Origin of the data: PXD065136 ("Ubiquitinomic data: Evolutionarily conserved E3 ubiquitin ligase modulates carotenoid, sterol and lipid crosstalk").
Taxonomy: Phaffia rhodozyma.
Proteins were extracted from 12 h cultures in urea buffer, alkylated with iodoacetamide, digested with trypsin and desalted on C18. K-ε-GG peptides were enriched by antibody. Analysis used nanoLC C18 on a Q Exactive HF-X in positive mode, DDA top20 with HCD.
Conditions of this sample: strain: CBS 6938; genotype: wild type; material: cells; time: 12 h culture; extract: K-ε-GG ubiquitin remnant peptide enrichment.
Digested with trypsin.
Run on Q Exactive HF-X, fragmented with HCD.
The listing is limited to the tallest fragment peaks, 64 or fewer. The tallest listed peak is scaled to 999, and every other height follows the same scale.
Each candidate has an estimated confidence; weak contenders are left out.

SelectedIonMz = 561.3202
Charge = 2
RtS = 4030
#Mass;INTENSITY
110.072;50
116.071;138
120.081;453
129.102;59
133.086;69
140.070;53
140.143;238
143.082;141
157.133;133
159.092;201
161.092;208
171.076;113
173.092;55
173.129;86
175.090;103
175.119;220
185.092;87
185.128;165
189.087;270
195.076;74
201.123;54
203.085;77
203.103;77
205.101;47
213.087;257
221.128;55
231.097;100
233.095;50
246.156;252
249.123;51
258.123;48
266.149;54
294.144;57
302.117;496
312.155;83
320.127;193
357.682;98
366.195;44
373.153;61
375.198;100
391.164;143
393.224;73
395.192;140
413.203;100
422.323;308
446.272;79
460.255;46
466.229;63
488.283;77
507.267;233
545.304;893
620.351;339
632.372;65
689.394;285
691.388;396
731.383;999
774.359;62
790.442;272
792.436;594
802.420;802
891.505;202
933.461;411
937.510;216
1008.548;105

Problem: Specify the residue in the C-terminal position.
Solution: R, that is, arginine.

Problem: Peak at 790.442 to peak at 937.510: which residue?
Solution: The difference is 147.068, which corresponds to phenylalanine (F), residue mass 147.068.

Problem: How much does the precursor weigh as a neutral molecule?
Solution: 1120.626 Da, obtained as 2 × (m/z − 1.00728).

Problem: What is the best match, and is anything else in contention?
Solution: IAFTGSVITGR (99%)

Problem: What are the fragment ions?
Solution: 120.081 (immonium F), 157.133 (a2), 175.119 (y1), 185.128 (b2), 446.272 (y4), 460.255 (y9-H2O^2+), 632.372 (y6), 689.394 (y7), 790.442 (y8), 937.510 (y9), 1008.548 (y10)
Probably co-isolated: ETVTALNAFR (2+), giving 231.097 (b2), 393.224 (y3), 507.267 (y4), 620.351 (y5), 691.388 (y6), 792.436 (y7), 891.505 (y8)